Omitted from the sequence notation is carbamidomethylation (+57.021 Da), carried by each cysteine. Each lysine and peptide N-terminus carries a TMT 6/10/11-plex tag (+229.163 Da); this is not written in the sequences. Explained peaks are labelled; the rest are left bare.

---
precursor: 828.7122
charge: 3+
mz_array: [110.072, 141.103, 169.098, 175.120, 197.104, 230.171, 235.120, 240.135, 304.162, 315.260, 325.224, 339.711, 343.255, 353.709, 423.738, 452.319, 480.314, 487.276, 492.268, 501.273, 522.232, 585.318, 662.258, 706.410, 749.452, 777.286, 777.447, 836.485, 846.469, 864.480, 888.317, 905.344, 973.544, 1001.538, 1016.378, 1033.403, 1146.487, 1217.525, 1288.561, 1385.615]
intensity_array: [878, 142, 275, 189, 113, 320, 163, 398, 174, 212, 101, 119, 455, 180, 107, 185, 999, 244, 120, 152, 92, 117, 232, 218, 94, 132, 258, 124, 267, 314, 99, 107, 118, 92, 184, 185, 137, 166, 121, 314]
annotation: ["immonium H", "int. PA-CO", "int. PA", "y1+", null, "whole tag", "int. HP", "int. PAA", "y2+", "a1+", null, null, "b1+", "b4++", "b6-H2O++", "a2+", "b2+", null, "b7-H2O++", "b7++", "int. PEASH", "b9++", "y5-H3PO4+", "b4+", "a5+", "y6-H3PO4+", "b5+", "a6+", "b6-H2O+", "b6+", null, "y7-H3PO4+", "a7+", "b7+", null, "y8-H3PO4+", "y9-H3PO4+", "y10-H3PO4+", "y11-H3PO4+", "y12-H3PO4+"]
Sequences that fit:
#1 IHPEASHPAAIQQDS[Phospho]CEER (99%)
Formula: C97[13C]4H160N30[15N]O38PS
Theoretical neutral mass: 2483.1103 Da
Mass error: +1.8 ppm
Share of listed intensity explained: 90%
Bond coverage: 9 of 18
Protein: Protein Niban 1 (Niban1, Q3UW53)
Location: 741-759
Measured neutral mass: 2483.115 Da
Order not fixed by the main ion series: P3-E4, P8-A9, A10-E17

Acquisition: This one is from Mus musculus.